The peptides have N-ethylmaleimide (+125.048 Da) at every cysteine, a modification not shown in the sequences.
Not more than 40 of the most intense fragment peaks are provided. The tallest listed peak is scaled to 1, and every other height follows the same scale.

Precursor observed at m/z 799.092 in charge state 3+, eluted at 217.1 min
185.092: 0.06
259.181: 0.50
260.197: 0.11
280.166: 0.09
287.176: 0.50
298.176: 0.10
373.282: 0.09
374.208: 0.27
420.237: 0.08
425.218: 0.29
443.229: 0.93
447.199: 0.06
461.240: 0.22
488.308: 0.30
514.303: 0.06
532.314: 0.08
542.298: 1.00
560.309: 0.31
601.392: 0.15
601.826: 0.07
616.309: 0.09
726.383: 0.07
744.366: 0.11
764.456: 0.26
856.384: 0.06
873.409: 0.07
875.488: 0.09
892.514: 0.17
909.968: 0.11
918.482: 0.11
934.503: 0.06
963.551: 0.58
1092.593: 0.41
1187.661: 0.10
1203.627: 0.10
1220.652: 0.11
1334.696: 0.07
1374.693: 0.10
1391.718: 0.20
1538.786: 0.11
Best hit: [Delta:H(2)C(2)]-IFSSVPSIFGNQEAQYIDLIK, probability 0.90
Modifications: an acetaldehyde adduct on the N-terminus | Calculated monoisotopic mass: 2394.2471 Da | Matched intensity: 90% | Backbone bonds with an ion: 16 of 20 | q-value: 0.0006 | Taxon: Drosophila melanogaster | Order not shown by the fragments: I1-F2, P6-I8, I20-K21
Fragment matches:
260.197  y2
373.282  y3
488.308  y4
601.392  y5
764.456  y6
892.514  y7
963.551  y8
1092.593  y9
1220.652  y10
1334.696  y11
1391.718  y12
1538.786  y13
918.482  y16++
287.176  b2
374.208  b3
461.240  b4
560.309  b5
875.488  y7-NH3
1203.627  y10-NH3
601.826  y10-H2O++
1374.693  y12-NH3
909.968  y16-NH3++
443.229  b4-H2O
542.298  b5-H2O
726.383  b7-H2O
259.181  a2
532.314  a5
185.092  internal-PS
280.166  internal-PSI-H2O
298.176  internal-PSI
447.199  internal-FGNQ
616.309  internal-PSIFGN

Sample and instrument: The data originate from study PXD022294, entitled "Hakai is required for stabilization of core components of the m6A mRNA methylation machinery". The biological source of the sample is Drosophila melanogaster. Sample details: strain: S2R+; material: cells; genotype: control knockdown (lacZ dsRNA). Digest: trypsin. Acquisition: HCD on Q Exactive Plus.